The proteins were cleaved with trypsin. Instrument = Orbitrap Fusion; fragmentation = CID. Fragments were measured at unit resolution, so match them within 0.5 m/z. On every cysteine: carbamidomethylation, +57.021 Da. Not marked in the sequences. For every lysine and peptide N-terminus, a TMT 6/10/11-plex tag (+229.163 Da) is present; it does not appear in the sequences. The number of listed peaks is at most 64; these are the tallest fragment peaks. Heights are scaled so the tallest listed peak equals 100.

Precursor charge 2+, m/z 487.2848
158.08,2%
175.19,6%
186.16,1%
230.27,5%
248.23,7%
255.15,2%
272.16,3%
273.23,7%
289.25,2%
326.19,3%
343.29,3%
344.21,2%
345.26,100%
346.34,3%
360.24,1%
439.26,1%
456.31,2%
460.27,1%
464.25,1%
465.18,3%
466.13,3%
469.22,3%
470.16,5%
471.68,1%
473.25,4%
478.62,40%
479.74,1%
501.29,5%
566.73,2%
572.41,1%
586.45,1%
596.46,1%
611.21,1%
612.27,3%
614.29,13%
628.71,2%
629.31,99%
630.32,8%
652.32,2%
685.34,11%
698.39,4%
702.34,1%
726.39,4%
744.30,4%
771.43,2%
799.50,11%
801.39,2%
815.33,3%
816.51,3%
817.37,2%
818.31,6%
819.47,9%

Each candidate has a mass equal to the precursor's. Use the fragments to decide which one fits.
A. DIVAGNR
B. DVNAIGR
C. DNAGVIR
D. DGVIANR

DGVIANR, option D. Matching the b and y ions to the spectrum gives 8 for A, 4 for B, 4 for C and 11 for D.

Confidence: secure, 99%
Peak assignments:
175.19	y1
272.16	y2-NH3
345.26	b1
478.62	prec-H2O^2
501.29	b3
612.27	y6-NH3
614.29	b4
629.31	y6
630.32	y6+i
685.34	b5
799.50	b6